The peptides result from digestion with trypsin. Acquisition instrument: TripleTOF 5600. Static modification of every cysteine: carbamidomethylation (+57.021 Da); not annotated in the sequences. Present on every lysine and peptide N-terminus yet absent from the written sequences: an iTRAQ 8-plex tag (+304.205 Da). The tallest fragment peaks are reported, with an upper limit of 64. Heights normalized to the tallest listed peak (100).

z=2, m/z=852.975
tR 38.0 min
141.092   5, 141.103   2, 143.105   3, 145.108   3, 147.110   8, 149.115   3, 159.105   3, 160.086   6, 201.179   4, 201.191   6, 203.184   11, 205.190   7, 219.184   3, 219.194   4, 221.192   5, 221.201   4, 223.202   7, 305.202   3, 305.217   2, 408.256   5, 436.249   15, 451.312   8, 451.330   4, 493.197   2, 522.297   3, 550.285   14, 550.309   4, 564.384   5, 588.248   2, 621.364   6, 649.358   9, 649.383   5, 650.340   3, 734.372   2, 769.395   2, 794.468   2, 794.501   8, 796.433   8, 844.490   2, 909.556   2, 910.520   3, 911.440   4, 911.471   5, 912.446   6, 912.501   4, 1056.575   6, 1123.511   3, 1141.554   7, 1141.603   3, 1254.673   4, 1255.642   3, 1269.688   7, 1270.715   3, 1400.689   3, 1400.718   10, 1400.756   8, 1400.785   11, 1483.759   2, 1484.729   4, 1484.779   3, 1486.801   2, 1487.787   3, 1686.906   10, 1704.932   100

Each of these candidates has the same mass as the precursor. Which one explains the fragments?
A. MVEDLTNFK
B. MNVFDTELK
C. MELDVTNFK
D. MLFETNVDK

B fits best. b and y ions matched in the spectrum: 3 for A, 10 for B, 3 for C and 3 for D.

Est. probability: 0.99
Fragment assignments:
408.256 a1
436.249 b1
451.312 y1
522.297 a2
550.285 b2
621.364 a3
649.358 b3
794.501 y4
796.433 b4
911.471 b5
1056.575 y6
1123.511 b7-H2O
1141.554 b7
1269.688 y8
1704.932 p